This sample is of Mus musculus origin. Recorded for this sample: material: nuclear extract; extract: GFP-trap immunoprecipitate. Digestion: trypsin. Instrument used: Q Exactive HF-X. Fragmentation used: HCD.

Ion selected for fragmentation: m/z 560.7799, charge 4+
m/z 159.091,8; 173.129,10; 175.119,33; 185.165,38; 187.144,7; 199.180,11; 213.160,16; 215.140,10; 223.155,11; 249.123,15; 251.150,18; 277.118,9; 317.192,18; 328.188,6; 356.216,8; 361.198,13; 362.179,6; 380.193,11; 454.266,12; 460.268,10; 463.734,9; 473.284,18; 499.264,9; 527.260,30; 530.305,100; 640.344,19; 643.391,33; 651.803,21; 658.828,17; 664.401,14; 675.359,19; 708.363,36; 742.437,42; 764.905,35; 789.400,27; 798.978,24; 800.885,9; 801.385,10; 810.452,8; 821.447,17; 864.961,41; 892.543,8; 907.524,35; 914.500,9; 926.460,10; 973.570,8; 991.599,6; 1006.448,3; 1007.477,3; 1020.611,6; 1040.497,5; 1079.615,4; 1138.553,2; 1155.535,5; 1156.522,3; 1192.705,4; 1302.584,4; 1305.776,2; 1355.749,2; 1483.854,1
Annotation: {"y1 +R": 175.119, "y2 +W": 361.198, "y3 +V": 460.268, "y5 +SQ": 675.359, "y6 +N": 789.400, "y7 +H": 926.460, "y7++": 463.734, "y8 +N": 1040.497, "y9 +D": 1155.535, "y10++ +F": 651.803, "y13++ +VAQ": 800.885, "b2 +FE": 277.118, "b4 +IH": 527.260, "b5 +I": 640.344, "b7 +VA": 810.452, "a2": 249.123, "a4": 499.264, "internal EIH": 380.193, "immonium W": 159.091, "y13++ isotope": 801.385}
Potential peptides:
* FEIHIVAQFDNHNSQVWR [0.99]
PTMs: none
Chemical formula: C102H146N30O28
Mass error: -0.8 ppm
Explained intensity: 30%
From protein: Nucleoporin SEH1 (Seh1l, Q8R2U0)
Protein positions: 266-283
Precursor neutral mass: 2239.090 Da
Residues whose order the peaks leave open: F1-E2, I3-H4, V6-A7, S14-Q15